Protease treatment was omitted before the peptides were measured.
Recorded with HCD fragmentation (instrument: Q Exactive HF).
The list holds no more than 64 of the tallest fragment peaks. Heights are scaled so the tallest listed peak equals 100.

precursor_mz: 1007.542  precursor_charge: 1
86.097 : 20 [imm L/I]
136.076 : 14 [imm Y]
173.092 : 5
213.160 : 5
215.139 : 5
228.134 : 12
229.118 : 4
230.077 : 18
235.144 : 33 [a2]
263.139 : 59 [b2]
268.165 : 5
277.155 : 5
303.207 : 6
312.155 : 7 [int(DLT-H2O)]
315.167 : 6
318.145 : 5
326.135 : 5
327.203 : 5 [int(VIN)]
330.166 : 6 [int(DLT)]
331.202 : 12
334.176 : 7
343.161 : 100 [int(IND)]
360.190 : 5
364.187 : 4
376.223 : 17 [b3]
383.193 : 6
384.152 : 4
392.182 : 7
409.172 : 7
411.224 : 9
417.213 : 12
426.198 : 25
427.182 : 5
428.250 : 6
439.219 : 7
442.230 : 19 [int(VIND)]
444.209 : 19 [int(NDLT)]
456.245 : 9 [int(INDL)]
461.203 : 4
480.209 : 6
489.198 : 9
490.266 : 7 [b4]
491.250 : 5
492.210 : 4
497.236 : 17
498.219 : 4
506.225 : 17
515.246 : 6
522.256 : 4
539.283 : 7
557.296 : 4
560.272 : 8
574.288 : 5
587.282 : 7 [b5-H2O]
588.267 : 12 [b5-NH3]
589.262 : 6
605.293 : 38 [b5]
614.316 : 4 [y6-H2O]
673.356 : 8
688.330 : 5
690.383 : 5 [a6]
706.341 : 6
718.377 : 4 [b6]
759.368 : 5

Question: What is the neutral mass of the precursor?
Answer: Applying (m/z − 1.00728) × 1 yields 1006.535 Da.

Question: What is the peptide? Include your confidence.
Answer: YVINDLTAV (confidence 95%)